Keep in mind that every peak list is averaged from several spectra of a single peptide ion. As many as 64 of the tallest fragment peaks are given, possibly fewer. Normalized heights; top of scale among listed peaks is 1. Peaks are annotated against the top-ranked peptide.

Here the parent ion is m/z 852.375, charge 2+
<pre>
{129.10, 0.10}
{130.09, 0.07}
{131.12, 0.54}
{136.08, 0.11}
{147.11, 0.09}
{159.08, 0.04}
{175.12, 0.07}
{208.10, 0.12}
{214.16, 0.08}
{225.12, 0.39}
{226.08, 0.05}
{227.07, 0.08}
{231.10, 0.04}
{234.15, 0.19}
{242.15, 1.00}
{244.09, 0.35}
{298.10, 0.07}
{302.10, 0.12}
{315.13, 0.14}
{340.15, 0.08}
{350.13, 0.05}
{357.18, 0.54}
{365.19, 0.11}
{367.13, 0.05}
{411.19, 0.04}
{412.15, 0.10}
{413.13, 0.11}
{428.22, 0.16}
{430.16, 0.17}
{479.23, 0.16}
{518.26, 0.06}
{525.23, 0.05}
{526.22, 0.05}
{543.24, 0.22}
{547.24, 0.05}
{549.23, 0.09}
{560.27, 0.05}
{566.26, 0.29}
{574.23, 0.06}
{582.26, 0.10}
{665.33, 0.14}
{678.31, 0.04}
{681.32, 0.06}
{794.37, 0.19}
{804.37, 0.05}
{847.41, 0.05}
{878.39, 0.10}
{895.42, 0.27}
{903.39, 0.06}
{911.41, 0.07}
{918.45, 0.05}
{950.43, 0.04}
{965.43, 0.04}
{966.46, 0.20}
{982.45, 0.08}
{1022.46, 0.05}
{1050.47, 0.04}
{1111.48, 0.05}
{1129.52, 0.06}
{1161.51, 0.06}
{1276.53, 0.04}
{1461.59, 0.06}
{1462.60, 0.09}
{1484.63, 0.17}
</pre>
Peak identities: 147.11 (y1), 234.15 (y2), 365.19 (y3), 479.23 (y4), 566.26 (y5), 665.33 (y6), 794.37 (y7), 895.42 (y8), 966.46 (y9), 1161.51 (y10), 1276.53 (y11), 1462.60 (y13), 242.15 (b2), 357.18 (b3), 428.22 (b4), 543.24 (b5), 129.10 (y1-18), 130.09 (y1-17), 549.23 (y5-17), 878.39 (y8-17), 225.12 (b2-17), 340.15 (b3-17), 411.19 (b4-17), 525.23 (b5-18), 526.22 (b5-17), 214.16 (a2), 231.10 (internal TE), 244.09 (internal QD), 302.10 (internal DAD), 315.13 (internal QDA), 430.16 (internal QDAD), 136.08 (immonium Y)
Ranking: {"IQDADY(diox)ATEVSNMSK": "99%"}
Modifications: dioxidation on Y6 | Calculated mass: 1702.7356 Da | Cleavages seen: 13 of 14 | Species: Escherichia coli

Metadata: The sample material stems from Escherichia coli. Peptides were fragmented with HCD.